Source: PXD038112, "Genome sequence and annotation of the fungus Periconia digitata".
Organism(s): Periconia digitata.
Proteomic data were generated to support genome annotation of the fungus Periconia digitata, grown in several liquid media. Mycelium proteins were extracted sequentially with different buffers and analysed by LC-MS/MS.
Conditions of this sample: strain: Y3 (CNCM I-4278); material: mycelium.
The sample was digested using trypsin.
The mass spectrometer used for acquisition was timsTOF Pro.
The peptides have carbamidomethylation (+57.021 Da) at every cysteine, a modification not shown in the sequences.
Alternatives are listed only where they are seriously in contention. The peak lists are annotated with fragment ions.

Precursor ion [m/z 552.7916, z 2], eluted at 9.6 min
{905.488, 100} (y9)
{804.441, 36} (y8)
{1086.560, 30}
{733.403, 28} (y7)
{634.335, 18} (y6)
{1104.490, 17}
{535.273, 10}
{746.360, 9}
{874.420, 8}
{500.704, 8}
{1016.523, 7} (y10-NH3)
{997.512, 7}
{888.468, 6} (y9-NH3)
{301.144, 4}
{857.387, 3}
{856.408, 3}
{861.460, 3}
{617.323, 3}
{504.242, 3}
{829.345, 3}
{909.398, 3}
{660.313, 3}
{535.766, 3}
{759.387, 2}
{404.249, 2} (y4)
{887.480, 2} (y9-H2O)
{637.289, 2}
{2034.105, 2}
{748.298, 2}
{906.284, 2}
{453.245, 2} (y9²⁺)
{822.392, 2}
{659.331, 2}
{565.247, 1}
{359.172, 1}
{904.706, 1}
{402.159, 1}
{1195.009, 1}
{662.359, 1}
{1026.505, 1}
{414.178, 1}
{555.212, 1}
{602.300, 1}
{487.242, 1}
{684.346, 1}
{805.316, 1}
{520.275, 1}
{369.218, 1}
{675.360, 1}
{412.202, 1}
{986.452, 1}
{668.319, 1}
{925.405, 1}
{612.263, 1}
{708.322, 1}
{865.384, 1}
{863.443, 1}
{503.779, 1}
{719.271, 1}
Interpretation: AQTAVETTGVK
Confidence: very high, 99%
Precursor error: -12.3 ppm
Cleavages seen: 5 of 10
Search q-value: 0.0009
Taxon: Periconia digitata
Order not shown by the fragments: A1-Q2, E6-T7, T8-K11